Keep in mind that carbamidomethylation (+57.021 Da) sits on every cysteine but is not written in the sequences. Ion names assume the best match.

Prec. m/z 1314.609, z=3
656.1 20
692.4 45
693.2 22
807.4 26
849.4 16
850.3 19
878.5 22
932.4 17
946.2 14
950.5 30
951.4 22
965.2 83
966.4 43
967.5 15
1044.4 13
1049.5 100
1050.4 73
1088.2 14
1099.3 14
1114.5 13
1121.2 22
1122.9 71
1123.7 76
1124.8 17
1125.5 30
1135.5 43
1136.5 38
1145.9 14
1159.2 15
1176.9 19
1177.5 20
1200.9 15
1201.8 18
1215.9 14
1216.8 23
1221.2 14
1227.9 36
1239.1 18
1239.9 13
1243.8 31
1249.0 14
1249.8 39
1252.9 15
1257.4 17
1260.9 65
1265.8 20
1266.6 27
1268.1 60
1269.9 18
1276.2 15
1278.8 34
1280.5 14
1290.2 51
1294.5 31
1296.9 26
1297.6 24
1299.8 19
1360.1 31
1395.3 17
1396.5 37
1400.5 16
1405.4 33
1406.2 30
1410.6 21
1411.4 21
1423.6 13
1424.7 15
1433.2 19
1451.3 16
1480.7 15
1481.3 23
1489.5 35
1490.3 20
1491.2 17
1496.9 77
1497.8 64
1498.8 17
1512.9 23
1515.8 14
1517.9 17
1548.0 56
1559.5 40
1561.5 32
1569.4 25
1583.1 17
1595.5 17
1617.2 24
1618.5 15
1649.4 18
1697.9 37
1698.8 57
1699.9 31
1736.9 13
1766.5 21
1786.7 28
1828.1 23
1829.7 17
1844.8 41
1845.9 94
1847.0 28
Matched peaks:
ion	m/z
y6	692.4
y7 +D	807.4
y8 +A	878.5
y11 +GLS	1135.5
y20++	1049.5
y21++ +F	1122.9
y23++ +GE	1215.9
y24++ +T	1266.6
y28++	1496.9
b8	849.4
b9 +T	950.5
b12 +PSY	1297.6
b13 +L	1410.6
b16 +TGE	1697.9
b17 +F	1844.8
b23++	1260.9
b28++	1489.5
b9-H2O	932.4
b26-H2O++	1395.3
b27-H2O++	1423.6
y6 M+1	693.2
b9 M+1	951.4
y11 M+1	1136.5
b13 M+1	1411.4
Best candidate: FLGPFSEATPSYLTGEFPGDYGWDTAGLSADPETFAK (confidence 0.90)
Formula: C183H253N39O59; Share of listed intensity explained: 29%; Bonds covered: 13 of 36; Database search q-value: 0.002; Precursor neutral mass: 3940.805 Da

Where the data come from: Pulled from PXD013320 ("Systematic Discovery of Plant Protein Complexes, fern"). This sample is of Ceratopteris richardii origin. Experimental condition: run type: fraction series; material: frond extract; extract: native extract, size exclusion chromatography. Proteins were cut into peptides with trypsin. MS used: Orbitrap Fusion. Fragment tolerance: 0.5 m/z.